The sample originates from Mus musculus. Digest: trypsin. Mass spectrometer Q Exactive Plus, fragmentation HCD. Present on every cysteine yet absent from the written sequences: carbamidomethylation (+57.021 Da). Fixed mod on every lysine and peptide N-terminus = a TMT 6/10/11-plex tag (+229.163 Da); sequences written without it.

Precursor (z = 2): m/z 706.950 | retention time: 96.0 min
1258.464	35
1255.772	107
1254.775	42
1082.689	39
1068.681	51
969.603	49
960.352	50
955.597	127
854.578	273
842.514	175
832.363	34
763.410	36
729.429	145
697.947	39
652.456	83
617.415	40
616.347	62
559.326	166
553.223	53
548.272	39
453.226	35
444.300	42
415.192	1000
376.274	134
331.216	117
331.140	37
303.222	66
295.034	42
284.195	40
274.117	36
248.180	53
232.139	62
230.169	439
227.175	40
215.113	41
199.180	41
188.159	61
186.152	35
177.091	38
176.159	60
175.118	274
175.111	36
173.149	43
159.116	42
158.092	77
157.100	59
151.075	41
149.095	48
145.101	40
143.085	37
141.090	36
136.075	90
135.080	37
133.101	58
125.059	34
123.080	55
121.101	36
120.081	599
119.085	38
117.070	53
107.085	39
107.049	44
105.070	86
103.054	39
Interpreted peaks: y1 +R (175.118) | y2 +G (232.139) | y8 (854.578) | y9 +D (969.603) | y10 +I (1082.689) | b1 +T (331.216) | b2 +I (444.300) | b3 +D (559.326) | b4 +G (616.347) | b5 +I (729.429) | b6 +L (842.514) | b7 +L (955.597) | b8 +L (1068.681) | y1-17 (158.092) | y2-17 (215.113) | a1 (303.222) | precursor-18^2 (697.947) | int GIL (284.195) | cleaved tag (230.169)
Peptide: TIDGILLLIGR [0.99]
Molecular formula: C62[13C]4H118N15[15N]O17
Explained intensity: 38%
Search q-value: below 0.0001
Source protein: Cullin-4A (Cul4a, Q3TCH7)
Species: Mus musculus
Neutral mass: 1411.885 Da
Residues whose order the peaks leave open: none